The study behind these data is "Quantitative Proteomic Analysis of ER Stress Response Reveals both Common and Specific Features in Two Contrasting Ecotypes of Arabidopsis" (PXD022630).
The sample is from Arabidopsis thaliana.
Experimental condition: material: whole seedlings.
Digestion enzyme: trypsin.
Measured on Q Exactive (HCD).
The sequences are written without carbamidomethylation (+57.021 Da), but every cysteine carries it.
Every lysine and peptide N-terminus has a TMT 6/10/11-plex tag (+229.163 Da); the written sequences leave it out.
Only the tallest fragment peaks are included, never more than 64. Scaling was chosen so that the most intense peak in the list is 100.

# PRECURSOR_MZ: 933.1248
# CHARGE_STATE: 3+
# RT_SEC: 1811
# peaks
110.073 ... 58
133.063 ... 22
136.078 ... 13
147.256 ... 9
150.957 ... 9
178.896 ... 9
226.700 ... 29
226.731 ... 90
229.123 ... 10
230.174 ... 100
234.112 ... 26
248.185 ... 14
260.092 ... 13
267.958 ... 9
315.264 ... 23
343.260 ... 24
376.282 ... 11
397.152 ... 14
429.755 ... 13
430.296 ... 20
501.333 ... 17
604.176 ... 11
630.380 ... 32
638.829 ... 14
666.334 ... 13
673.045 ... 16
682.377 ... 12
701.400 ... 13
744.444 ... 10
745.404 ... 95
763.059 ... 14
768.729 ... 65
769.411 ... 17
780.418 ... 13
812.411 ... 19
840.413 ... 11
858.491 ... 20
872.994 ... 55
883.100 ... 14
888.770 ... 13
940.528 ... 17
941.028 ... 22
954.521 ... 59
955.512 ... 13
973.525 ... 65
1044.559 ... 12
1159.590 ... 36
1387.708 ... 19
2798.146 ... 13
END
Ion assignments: 133.063 -> y1; 234.112 -> y2; 343.260 -> b1; 430.296 -> b2; 501.333 -> b3; 630.380 -> b4; 745.404 -> b5; 858.491 -> b6; 973.525 -> b7; 1044.559 -> b8; 1159.590 -> b9; 1387.708 -> b11; 872.994 -> b12++; 954.521 -> b13++; 955.512 -> b7-H2O; 315.264 -> a1; 229.123 -> internal DL; 260.092 -> internal SGD; 397.152 -> internal HSGD; 110.073 -> H immonium; 136.078 -> Y immonium; 230.174 -> intact tag
Peptide candidates:
1) ISAEDLDADLDKYHSGDMETN [very high, 99%]
Formula: C112[13C]8H187N27[15N]2O45S
Precursor mass error: +12.9 ppm
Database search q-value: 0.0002
Measured neutral mass: 2796.353 Da